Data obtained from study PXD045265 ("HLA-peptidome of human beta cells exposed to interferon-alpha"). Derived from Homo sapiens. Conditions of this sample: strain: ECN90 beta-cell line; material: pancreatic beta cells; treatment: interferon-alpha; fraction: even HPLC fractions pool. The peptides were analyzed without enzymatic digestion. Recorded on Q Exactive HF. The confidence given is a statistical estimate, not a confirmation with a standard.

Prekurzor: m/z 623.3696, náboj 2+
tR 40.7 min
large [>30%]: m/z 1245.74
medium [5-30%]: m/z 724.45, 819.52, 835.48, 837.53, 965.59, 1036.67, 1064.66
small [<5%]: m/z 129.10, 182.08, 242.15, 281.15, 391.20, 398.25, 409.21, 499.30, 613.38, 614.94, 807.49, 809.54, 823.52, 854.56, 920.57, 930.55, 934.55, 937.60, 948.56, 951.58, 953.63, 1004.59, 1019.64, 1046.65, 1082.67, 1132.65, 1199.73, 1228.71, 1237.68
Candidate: IQRTPKIQVY
Certainty: confident
Other possibilities: none
Elemental formula: C57H96N16O15 | Calculated monoisotopic mass: 1244.7241 Da | Share of listed intensity explained: 82% | Bond coverage: 8 of 9 | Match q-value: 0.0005 | Neutral mass: 1244.725 Da | Order not shown by the fragments: P5-K6
Fragment annotation: 1245.74 (parent+), 1064.66 (b(9)+), 965.59 (b(8)+), 1036.67 (a(9)+), 837.53 (b(7)+), 724.45 (b(6)+), 819.52 (b(7)-H2O+), 948.56 (b(8)-NH3+), 809.54 (a(7)+), 1046.65 (b(9)-H2O+), 242.15 (b(2)+), 499.30 (b(4)+), 182.08 (y(1)+), 391.20 (y(3)-H2O+), 937.60 (a(8)+), 1004.59 (y(8)+), 281.15 (y(2)+), 1132.65 (y(9)+), 409.21 (y(3)+), 398.25 (b(3)+)